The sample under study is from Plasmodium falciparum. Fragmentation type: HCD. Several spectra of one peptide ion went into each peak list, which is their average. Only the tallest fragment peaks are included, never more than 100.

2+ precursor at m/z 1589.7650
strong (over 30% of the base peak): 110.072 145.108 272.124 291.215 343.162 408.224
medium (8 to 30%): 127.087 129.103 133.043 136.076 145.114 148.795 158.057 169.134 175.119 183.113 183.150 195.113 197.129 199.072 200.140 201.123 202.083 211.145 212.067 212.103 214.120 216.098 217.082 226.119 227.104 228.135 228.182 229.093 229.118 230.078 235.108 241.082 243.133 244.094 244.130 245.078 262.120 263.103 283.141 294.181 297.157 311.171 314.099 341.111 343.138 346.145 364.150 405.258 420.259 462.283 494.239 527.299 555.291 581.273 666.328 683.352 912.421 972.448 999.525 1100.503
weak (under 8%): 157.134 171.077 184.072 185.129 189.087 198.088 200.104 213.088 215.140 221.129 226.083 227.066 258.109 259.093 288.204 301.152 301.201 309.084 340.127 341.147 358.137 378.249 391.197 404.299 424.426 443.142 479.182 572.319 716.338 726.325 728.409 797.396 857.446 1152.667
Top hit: [iTRAQ4plex]-YGESYLDQILNGM[Oxidation]DEELGSLEELEK[iTRAQ4plex]
Estimated probability: 90%
Other possibilities: none found
PTMs: an iTRAQ 4-plex tag on the N-terminus, oxidation on M13 and an iTRAQ 4-plex tag on K25; Bonds covered: 6 of 24
Fragment ions:
291.215 → y1
145.108 → intact tag
136.076 → immonium Y
972.448 → b7
1100.503 → b8
494.239 → b3
420.259 → y2
581.273 → b4
726.325 → b5-H2O